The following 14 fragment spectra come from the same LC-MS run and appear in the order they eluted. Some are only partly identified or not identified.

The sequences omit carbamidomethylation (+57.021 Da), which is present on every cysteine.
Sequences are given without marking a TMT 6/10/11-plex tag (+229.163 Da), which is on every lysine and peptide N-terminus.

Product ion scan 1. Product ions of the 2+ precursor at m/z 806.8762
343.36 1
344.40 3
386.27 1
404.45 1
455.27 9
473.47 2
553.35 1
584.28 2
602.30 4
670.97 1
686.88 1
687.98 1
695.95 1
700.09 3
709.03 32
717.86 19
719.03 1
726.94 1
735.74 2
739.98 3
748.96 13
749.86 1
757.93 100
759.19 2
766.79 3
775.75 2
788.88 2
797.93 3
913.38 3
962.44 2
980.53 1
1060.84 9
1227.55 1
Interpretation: RS[Phospho]PPPS[Phospho]PTTQR (confidence 98%)
Theoretical neutral mass: 1611.7374 Da; From protein: Dynamin-3 (Dnm3, Q8BZ98)
Peak identities:
  455.27 b_2-H3PO4+
  473.47 y_8-H2O++
  602.30 y_5+
  757.93 prec-H3PO4++
  797.93 prec-H2O++
  913.38 b_6-H3PO4+
  1060.84 y_9+

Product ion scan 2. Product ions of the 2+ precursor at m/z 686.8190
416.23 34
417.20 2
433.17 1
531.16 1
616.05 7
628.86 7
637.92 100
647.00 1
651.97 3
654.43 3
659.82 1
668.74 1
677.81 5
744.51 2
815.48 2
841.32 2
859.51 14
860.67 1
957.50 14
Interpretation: VTGS[Phospho]TSDPGSR (confidence 40%) or VT[Phospho]GSTSDPGSR (confidence 30%) or VTGSTS[Phospho]DPGSR (confidence 10%) or anything else (confidence 20%)
The site of the modification is ambiguous.
From protein: Ubiquitin carboxyl-terminal hydrolase CYLD (Cyld, Q80TQ2)
Peak identities for the first candidate:
  416.23 y_4+
  417.20 y_4+ iso1
  637.92 prec-H3PO4++
  654.43 b_4+
  677.81 prec-H2O++
  744.51 b_6-H3PO4+
  859.51 b_7-H3PO4+
  860.67 b_7-H3PO4+ iso1
  957.50 b_7+

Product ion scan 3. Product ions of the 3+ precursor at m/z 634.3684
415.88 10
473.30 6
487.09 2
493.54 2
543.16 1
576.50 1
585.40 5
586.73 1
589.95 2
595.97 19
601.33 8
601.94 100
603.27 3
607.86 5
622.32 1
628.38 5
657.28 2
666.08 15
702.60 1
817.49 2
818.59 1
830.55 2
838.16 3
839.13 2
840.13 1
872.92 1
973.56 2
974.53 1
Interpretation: DDKSS[Phospho]PKK (confidence 70%) or DDKS[Phospho]SPKK (confidence 10%) or anything else (confidence 20%)
The site of the modification is ambiguous.
Peak identities for the first candidate:
  415.88 y_3++
  601.94 prec-H3PO4+++
  628.38 prec-H2O+++
  817.49 b_3+
  818.59 b_3+ iso1
  973.56 b_5-H3PO4+
  974.53 b_5-H3PO4+ iso1

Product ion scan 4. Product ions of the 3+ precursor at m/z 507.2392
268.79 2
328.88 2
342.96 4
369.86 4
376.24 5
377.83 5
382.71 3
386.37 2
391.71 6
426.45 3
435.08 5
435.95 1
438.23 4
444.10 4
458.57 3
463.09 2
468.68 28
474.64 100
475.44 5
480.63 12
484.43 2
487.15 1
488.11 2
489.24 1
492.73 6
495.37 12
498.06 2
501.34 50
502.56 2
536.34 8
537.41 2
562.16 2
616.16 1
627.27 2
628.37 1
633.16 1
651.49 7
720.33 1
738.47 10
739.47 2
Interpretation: S[Phospho]FTHSDCK (confidence 95%)
Theoretical neutral mass: 1518.6944 Da; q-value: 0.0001; From protein: Glutamate receptor ionotropic, NMDA 2B (Grin2b, Q01097)
Peak identities:
  342.96 b_4-H3PO4++
  369.86 y_4++
  376.24 y_1+
  386.37 b_5-H3PO4++
  391.71 b_4++
  438.23 y_5++
  444.10 b_6-H3PO4++
  474.64 prec-H3PO4+++
  480.63 y_6-NH3++
  492.73 b_6++
  501.34 prec-H2O+++
  536.34 y_2+
  537.41 y_2+ iso1
  651.49 y_3+
  738.47 y_4+
  739.47 y_4+ iso1

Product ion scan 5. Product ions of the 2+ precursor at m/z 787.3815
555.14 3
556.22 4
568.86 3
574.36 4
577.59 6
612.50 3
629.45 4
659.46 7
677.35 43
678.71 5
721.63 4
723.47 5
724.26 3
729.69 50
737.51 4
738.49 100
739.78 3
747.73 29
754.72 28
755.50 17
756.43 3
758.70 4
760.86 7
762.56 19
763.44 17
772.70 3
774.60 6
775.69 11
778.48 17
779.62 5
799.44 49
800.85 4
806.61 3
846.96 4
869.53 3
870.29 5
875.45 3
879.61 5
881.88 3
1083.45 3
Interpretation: GGYST[Phospho]PQTLANR (confidence 55%) or GGYS[Phospho]TPQTLANR (confidence 30%) or anything else (confidence 15%)
The site of the modification is ambiguous.
From protein: Calcium-activated potassium channel subunit alpha-1 (Kcnma1, Q08460)
Peak identities for the first candidate:
  574.36 y_5+
  677.35 b_5-H3PO4+
  738.49 prec-H3PO4++
  774.60 b_6-H3PO4+
  778.48 prec-H2O++
  799.44 y_7+
  1083.45 b_8-H2O+

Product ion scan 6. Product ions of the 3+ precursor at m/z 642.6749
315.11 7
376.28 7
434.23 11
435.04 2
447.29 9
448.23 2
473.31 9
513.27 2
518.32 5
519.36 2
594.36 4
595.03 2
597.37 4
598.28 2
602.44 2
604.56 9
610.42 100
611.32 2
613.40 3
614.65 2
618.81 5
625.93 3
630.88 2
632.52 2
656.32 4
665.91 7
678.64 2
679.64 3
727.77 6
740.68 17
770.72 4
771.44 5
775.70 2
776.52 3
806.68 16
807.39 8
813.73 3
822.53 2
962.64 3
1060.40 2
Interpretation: AVLAQGQSS[Phospho]EQAAK (confidence 50%) or AVLAQGQS[Phospho]SEQAAK (confidence 40%)
The site of the modification is ambiguous.
From protein: Protein deacetylase HDAC6 (Hdac6, Q9Z2V5)
Peak identities for the first candidate:
  376.28 y_1+
  447.29 y_2+
  448.23 y_2+ iso1
  513.27 b_3+
  518.32 y_3+
  519.36 y_3+ iso1
  610.42 prec-H3PO4+++
  740.68 b_12++

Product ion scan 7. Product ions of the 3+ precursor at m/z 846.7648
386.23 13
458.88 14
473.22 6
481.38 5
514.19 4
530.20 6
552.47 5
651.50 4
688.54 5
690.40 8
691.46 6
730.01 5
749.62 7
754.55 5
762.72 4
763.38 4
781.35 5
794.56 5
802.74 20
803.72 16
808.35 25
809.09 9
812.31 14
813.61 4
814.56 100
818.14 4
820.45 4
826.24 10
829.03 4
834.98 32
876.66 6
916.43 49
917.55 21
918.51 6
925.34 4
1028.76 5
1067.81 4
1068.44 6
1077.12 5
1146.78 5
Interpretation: RPSVTQGTGLS[Phospho]TQPECGPK (confidence 45%) or RPSVTQGTGLST[Phospho]QPECGPK (confidence 20%) or RPS[Phospho]VTQGTGLSTQPECGPK (confidence 10%) or RPSVTQGT[Phospho]GLSTQPECGPK (confidence 10%) or anything else (confidence 15%)
The site of the modification is ambiguous.
From protein: Non-lysosomal glucosylceramidase (Gba2, Q69ZF3)
Peak identities for the first candidate:
  386.23 b_1+
  458.88 y_6++
  473.22 y_2+
  530.20 y_3+
  690.40 y_4+
  802.74 b_13-H2O++
  814.56 prec-H3PO4+++
  916.43 y_6+
  917.55 y_6+ iso1
  1077.12 y_18++

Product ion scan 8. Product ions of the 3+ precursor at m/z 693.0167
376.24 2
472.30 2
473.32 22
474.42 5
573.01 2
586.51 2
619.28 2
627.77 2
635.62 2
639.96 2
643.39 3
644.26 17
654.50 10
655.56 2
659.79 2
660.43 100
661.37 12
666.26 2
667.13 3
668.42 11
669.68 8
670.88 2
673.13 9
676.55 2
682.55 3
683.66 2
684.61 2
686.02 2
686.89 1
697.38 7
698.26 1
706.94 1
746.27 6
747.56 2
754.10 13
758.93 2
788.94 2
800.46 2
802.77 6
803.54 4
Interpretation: GELGASQEGS[Phospho]EHIPK (confidence 60%) or GELGAS[Phospho]QEGSEHIPK (confidence 30%)
The site of the modification is ambiguous.
From protein: Sorbin and SH3 domain-containing protein 1 (Sorbs1, Q62417)
Peak identities for the first candidate:
  473.32 y_2+
  474.42 y_2+ iso1
  660.43 prec-H3PO4+++
  754.10 b_13-H3PO4++

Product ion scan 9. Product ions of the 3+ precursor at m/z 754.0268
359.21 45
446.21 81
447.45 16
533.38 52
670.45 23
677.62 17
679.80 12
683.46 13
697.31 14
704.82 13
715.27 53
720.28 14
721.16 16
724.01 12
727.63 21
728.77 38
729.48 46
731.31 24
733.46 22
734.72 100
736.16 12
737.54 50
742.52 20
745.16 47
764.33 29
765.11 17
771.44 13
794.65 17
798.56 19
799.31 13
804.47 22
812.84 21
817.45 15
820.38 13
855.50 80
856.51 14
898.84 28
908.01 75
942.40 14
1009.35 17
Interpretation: QS[Phospho]SVTSQSQDVASLSSPSR (confidence 45%) or QSS[Phospho]VTSQSQDVASLSSPSR (confidence 20%) or QSSVTSQS[Phospho]QDVASLSSPSR (confidence 10%) or QSSVT[Phospho]SQSQDVASLSSPSR (confidence 10%) or anything else (confidence 15%)
The site of the modification is ambiguous.
Peak identities for the first candidate:
  359.21 y_3+
  446.21 y_4+
  533.38 y_5+
  670.45 b_10-H2O++
  728.77 b_11++
  733.46 y_7+
  764.33 b_12++
  804.47 y_8+
  855.50 b_14-H2O++
  908.01 b_15++

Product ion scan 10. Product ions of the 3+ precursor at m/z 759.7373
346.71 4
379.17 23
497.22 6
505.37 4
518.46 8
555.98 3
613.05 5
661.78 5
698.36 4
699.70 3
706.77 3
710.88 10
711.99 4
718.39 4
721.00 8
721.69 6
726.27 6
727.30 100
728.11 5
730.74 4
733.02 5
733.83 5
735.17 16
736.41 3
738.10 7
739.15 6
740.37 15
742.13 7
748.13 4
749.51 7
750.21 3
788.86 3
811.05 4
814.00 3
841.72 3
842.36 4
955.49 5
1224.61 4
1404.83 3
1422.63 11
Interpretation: SKT[Phospho]PTGPDLDTSYK (confidence 70%) or S[Phospho]KTPTGPDLDTSYK (confidence 20%)
The site of the modification is ambiguous.
From protein: Nesprin-1 (Syne1, Q6ZWR6)
Peak identities for the first candidate:
  379.17 b_3-H3PO4++
  661.78 b_8++
  718.39 b_9++
  842.36 y_5+
  1422.63 y_11+

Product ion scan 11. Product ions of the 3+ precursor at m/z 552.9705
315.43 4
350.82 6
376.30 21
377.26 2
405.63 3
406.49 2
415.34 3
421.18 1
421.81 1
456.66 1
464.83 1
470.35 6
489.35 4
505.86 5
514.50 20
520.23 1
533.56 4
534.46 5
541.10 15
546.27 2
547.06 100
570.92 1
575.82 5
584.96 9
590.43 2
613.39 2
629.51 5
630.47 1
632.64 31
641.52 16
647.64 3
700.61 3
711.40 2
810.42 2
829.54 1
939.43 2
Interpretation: SQS[Phospho]VVEAGTLK (confidence 60%) or S[Phospho]QSVVEAGTLK (confidence 40%)
The site of the modification is ambiguous.
From protein: Clavesin-1 (Clvs1, Q9D4C9)
Peak identities for the first candidate:
  350.82 y_5-H2O++
  376.30 y_1+
  377.26 y_1+ iso1
  405.63 b_5++
  415.34 y_6-H2O++
  470.35 b_6++
  489.35 y_2+
  505.86 b_7++
  514.50 y_8-H2O++
  534.46 b_8++
  547.06 prec-H2O+++
  575.82 b_9-H2O++
  584.96 b_9++
  590.43 y_3+
  613.39 b_4-H3PO4+
  629.51 y_4-H2O+
  630.47 y_4-H2O+ iso1
  632.64 b_10-H2O++
  641.52 b_10++
  810.42 b_5+
  939.43 b_6+

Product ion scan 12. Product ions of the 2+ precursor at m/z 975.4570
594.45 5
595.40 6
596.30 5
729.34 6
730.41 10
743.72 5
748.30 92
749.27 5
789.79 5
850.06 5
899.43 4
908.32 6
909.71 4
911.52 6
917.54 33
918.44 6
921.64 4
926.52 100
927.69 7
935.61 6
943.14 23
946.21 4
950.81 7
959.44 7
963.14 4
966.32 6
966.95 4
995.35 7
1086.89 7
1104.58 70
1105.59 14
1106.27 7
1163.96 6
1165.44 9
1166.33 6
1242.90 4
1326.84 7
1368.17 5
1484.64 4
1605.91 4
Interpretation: DSCSS[Phospho]PPSLNYGK (confidence 55%) or DSCS[Phospho]SPPSLNYGK (confidence 15%) or DS[Phospho]CSSPPSLNYGK (confidence 15%) or anything else (confidence 15%)
The site of the modification is ambiguous.
From protein: Protein Shroom2 (Shroom2, A2ALU4)
Peak identities for the first candidate:
  748.30 b_5-H3PO4+
  749.27 b_5-H3PO4+ iso1
  926.52 prec-H3PO4++
  943.14 b_6+
  1104.58 y_8+
  1105.59 y_8+ iso1
  1605.91 y_12+

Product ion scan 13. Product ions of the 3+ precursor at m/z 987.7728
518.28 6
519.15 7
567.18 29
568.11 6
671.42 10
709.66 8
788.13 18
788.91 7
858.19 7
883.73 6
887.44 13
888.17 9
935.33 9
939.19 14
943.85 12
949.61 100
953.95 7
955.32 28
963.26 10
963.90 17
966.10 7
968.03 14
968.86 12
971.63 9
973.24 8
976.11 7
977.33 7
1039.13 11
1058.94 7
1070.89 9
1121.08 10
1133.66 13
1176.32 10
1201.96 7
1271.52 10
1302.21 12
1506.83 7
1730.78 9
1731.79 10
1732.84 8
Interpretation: QAEDTISNASSQLSS[Phospho]PPTS[Phospho]PQSSPR (confidence 45%) or QAEDTISNASSQLSS[Phospho]PPTSPQSS[Phospho]PR (confidence 10%) or QAEDTISNASSQLS[Phospho]SPPTS[Phospho]PQSSPR (confidence 5%) or QAEDTISNASSQLSS[Phospho]PPT[Phospho]SPQSSPR (confidence 5%) or anything else (confidence 35%)
The site of the modification is ambiguous.
Peak identities for the first candidate:
  518.28 y_10-H3PO4++
  567.18 y_10++
  671.42 y_6+
  788.13 b_13++
  858.19 y_15++
  887.44 b_6+
  939.19 y_8+
  955.32 prec-H3PO4+++
  963.90 b_16++
  1133.66 y_10+
  1302.21 b_22++
  1730.78 b_15-H3PO4+
  1731.79 b_15-H3PO4+ iso1

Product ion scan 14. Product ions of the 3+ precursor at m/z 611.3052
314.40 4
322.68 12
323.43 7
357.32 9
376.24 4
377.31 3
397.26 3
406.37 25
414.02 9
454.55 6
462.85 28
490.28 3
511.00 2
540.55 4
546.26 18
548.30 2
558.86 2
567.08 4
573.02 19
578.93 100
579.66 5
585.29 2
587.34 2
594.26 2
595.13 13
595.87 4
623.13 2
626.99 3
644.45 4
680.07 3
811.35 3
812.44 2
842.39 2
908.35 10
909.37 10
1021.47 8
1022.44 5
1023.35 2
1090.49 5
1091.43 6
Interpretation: LDSS[Phospho]PVLS[Phospho]PGNK (confidence 75%) or LDS[Phospho]SPVLS[Phospho]PGNK (confidence 20%)
The site of the modification is ambiguous.
From protein: Misshapen-like kinase 1 (Mink1, Q9JM52)
Peak identities for the first candidate:
  322.68 y_4++
  357.32 y_5-H3PO4++
  376.24 y_1+
  414.02 y_6-H3PO4++
  462.85 y_6++
  490.28 y_2+
  546.26 b_8-H3PO4++
  578.93 prec-H3PO4+++
  594.26 b_9-H3PO4++
  595.13 b_8++ or y_9-H3PO4++
  811.35 y_5+
  908.35 b_6+
  1021.47 b_7+
  1022.44 b_7+ iso1
  1090.49 b_8-H3PO4+

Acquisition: The sample material stems from Mus musculus. The study asks how striatal RasGRP1 contributes to L-DOPA-induced dyskinesia in a 6-hydroxydopamine lesioned mouse model of Parkinson disease. Striatum from wild type and RasGRP1 knockout mice treated with L-DOPA was analysed by TMT-labelled phosphoproteomics, with both genotypes multiplexed in each plex. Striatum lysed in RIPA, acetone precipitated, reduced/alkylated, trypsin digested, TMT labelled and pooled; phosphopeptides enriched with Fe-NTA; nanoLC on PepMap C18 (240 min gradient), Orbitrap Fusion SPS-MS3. Conditions of this sample: material: striatum; treatment: L-DOPA; extract: phosphopeptide enrichment (Fe-NTA). For digestion, trypsin was used. The peptide ions were fragmented by CID; the mass spectrometer was Orbitrap Fusion. Fragment masses are of low resolution, good to about 0.5 m/z.